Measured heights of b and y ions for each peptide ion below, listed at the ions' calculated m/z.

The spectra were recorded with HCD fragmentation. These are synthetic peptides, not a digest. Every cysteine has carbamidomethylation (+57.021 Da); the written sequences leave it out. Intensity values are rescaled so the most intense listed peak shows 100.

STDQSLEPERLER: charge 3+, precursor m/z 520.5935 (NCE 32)
• 175.119 → 17.0 "y1"
• 189.087 → 14.0 "b2"
• 287.177 → 1.0 "y4^2"
• 304.114 → 1.0 "b3"
• 304.162 → 2.0 "y2"
• 400.225 → 36.0 "y6^2"
• 417.246 → 1.0 "y3"
• 464.746 → 15.0 "y7^2"
• 521.288 → 26.0 "y8^2"
• 564.804 → 69.0 "y9^2"
• 628.833 → 56.0 "y10^2"
• 686.347 → 100.0 "y11^2"
• 736.871 → 7.0 "y12^2"
• 799.442 → 4.0 "y6"

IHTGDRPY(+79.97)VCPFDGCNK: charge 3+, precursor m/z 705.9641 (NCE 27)
• 147.113 → 2.0 "y1"
• 251.150 → 34.0 "b2"
• 261.156 → 2.0 "y2"
• 352.198 → 5.0 "b3"
• 419.182 → 3.0 "y7^2"
• 478.208 → 11.0 "y4"
• 499.197 → 2.0 "y8^2"
• 524.246 → 2.0 "b5"
• 560.253 → 3.0 "b9^2"
• 593.235 → 3.0 "y5"
• 640.268 → 10.0 "b10^2"
• 680.347 → 4.0 "b6"
• 718.772 → 5.0 "y11^2"
• 796.823 → 6.0 "y12^2"
• 819.842 → 6.0 "b13^2"
• 837.356 → 12.0 "y7"
• 848.353 → 2.0 "b14^2"
• 854.336 → 1.0 "y13^2"
• 882.847 → 16.0 "y14^2"
• 928.368 → 2.0 "b15^2"
• 933.371 → 100.0 "y15^2"
• 997.387 → 4.0 "y8"
• 1001.900 → 2.0 "y16^2"
• 1119.498 → 3.0 "b9"
• 1279.529 → 2.0 "b10"
• 1436.537 → 1.0 "y11"

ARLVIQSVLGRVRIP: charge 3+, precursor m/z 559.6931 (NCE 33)
• 116.071 → 33.3 "y1"
• 228.146 → 22.2 "b2"
• 484.324 → 11.1 "y4"
• 553.382 → 22.2 "b5"
• 562.849 → 22.2 "y10^2"
• 619.391 → 55.6 "y11^2"
• 668.925 → 33.3 "y12^2"
• 725.467 → 100.0 "y13^2"
• 768.473 → 22.2 "b7"
• 867.541 → 11.1 "b8"

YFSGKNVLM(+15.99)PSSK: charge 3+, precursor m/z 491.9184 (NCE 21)
• 311.139 → 14.0 "b2"
• 398.171 → 1.0 "b3"
• 418.230 → 9.0 "y4"
• 455.245 → 1.0 "b8^2"
• 510.281 → 1.0 "y9^2"
• 528.763 → 1.0 "b9^2"
• 538.792 → 4.0 "y10^2"
• 565.265 → 7.0 "y5"
• 582.308 → 100.0 "y11^2"
• 655.842 → 23.0 "y12^2"
• 678.349 → 4.0 "y6"
• 796.399 → 2.0 "b7"
• 891.460 → 2.0 "y8"

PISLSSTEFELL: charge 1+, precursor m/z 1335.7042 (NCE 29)
• 132.102 → 1.0 "y1"
• 211.144 → 34.0 "b2"
• 245.186 → 6.0 "y2"
• 298.176 → 71.0 "b3"
• 374.229 → 2.0 "y3"
• 411.260 → 54.0 "b4"
• 498.292 → 74.0 "b5"
• 521.297 → 6.0 "y4"
• 585.324 → 22.0 "b6"
• 650.340 → 44.0 "y5"
• 686.372 → 19.0 "b7"
• 751.387 → 6.0 "y6"
• 815.415 → 73.0 "b8"
• 838.419 → 2.0 "y7"
• 925.451 → 4.0 "y8"
• 962.483 → 49.0 "b9"
• 1038.535 → 3.0 "y9"
• 1091.526 → 100.0 "b10"
• 1125.567 → 3.0 "y10"
• 1204.610 → 54.0 "b11"

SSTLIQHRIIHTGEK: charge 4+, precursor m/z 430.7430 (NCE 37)
• 147.113 → 73.0 "y1"
• 175.071 → 49.0 "b2"
• 276.155 → 19.0 "y2"
• 333.177 → 77.0 "y3"
• 399.229 → 7.0 "y7^2"
• 434.225 → 100.0 "y4"
• 444.590 → 13.0 "y11^3"
• 463.265 → 8.0 "b12^3"
• 477.280 → 7.0 "y8^2"
• 482.272 → 5.0 "b13^3"
• 545.809 → 76.0 "y9^2"
• 571.283 → 50.0 "y5"
• 609.839 → 86.0 "y10^2"
• 666.381 → 97.0 "y11^2"
• 684.367 → 9.0 "y6"
• 722.923 → 25.0 "y12^2"
• 797.452 → 6.0 "y7"
• 953.553 → 14.0 "y8"
• 1090.612 → 16.0 "y9"

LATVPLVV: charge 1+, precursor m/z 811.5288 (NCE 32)
• 185.128 → 10.0 "b2"
• 217.155 → 22.0 "y2"
• 286.176 → 34.0 "b3"
• 330.239 → 4.0 "y3"
• 385.245 → 6.0 "b4"
• 427.292 → 100.0 "y4"
• 482.297 → 4.0 "b5"
• 526.360 → 4.0 "y5"
• 595.381 → 6.0 "b6"
• 694.450 → 1.0 "b7"

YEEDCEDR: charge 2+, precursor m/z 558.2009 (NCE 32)
• 175.119 → 15.0 "y1"
• 290.113 → 3.0 "y4^2"
• 290.146 → 11.0 "y2"
• 293.113 → 30.0 "b2"
• 347.627 → 2.0 "y5^2"
• 419.188 → 6.0 "y3"
• 422.156 → 2.0 "b3"
• 579.219 → 26.0 "y4"
• 694.246 → 29.0 "y5"
• 823.289 → 100.0 "y6"
• 952.331 → 42.0 "y7"

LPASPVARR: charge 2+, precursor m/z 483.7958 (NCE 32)
• 175.119 → 28.6 "y1"
• 211.144 → 11.0 "b2"
• 282.181 → 4.4 "b3"
• 299.693 → 6.6 "y5^2"
• 343.209 → 9.9 "y6^2"
• 369.213 → 5.5 "b4"
• 378.727 → 6.6 "y7^2"
• 427.254 → 100.0 "y8^2"
• 598.378 → 19.8 "y5"
• 685.410 → 7.7 "y6"
• 756.448 → 12.1 "y7"
• 792.473 → 6.6 "b8"
• 853.500 → 5.5 "y8"

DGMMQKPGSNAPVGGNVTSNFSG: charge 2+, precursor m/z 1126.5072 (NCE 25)
• 304.096 → 26.0 "b3"
• 310.140 → 10.0 "y3"
• 424.183 → 10.0 "y4"
• 435.137 → 16.0 "b4"
• 511.215 → 15.0 "y5"
• 563.195 → 43.0 "b5"
• 612.262 → 31.0 "y6"
• 691.290 → 31.0 "b6"
• 711.331 → 8.0 "y7"
• 820.880 → 15.0 "b17^2"
• 825.374 → 5.0 "y8"
• 845.413 → 5.0 "y18^2"
• 871.403 → 9.0 "b18^2"
• 882.395 → 4.0 "y9"
• 909.442 → 10.0 "y19^2"
• 914.919 → 5.0 "b19^2"
• 932.396 → 7.0 "b9"
• 939.417 → 28.0 "y10"
• 971.941 → 21.0 "b20^2"
• 974.963 → 15.0 "y20^2"
• 1045.475 → 86.0 "b21^2"
• 1046.439 → 18.0 "b10"
• 1068.994 → 5.0 "y22^2"
• 1088.991 → 18.0 "b22^2"
• 1117.476 → 100.0 "b11"
• 1135.538 → 59.0 "y12"
• 1206.575 → 11.0 "y13"
• 1313.598 → 29.0 "b13"
• 1320.618 → 4.0 "y14"
• 1370.619 → 4.0 "b14"
• 1561.724 → 9.0 "y17"
• 1640.752 → 4.0 "b17"

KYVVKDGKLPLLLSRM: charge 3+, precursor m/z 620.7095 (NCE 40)
• 150.058 → 6.2 "y1"
• 292.166 → 6.2 "b2"
• 306.159 → 3.1 "y2"
• 391.234 → 9.4 "b3"
• 393.191 → 12.5 "y3"
• 415.252 → 9.4 "y7^2"
• 490.302 → 7.8 "b4"
• 506.276 → 29.7 "y4"
• 516.316 → 1.6 "b9^2"
• 618.397 → 1.6 "b5"
• 619.360 → 56.3 "y5"
• 685.913 → 3.1 "y12^2"
• 732.444 → 34.4 "y6"
• 790.446 → 3.1 "b7"
• 829.496 → 100.0 "y7"
• 918.541 → 3.1 "b8"
• 942.581 → 15.6 "y8"
• 1031.625 → 3.1 "b9"
• 1127.697 → 7.8 "y10"
• 1128.678 → 4.7 "b10"
• 1242.724 → 6.2 "y11"

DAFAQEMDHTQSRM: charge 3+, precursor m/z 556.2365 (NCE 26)
• 150.058 → 4.0 "y1"
• 187.071 → 17.0 "b2"
• 334.140 → 16.0 "b3"
• 380.182 → 2.0 "y6^2"
• 393.191 → 2.0 "y3"
• 405.177 → 4.0 "b4"
• 437.695 → 1.0 "y7^2"
• 503.216 → 7.0 "y8^2"
• 521.250 → 2.0 "y4"
• 567.737 → 18.0 "y9^2"
• 622.298 → 3.0 "y5"
• 631.766 → 37.0 "y10^2"
• 667.285 → 100.0 "y11^2"
• 740.819 → 54.0 "y12^2"
• 759.357 → 3.0 "y6"
• 874.384 → 2.0 "y7"
• 1005.424 → 2.0 "y8"
• 1134.467 → 2.0 "y9"

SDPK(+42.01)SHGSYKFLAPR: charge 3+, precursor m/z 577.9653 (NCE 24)
• 203.066 → 14.7 "b2"
• 343.209 → 2.9 "y3"
• 456.293 → 5.9 "y4"
• 519.790 → 2.9 "y9^2"
• 565.267 → 2.9 "b10^2"
• 588.320 → 5.9 "y10^2"
• 603.361 → 11.8 "y5"
• 631.836 → 14.7 "y11^2"
• 638.801 → 2.9 "b11^2"
• 716.888 → 5.9 "y12^2"
• 765.415 → 100.0 "y13^2"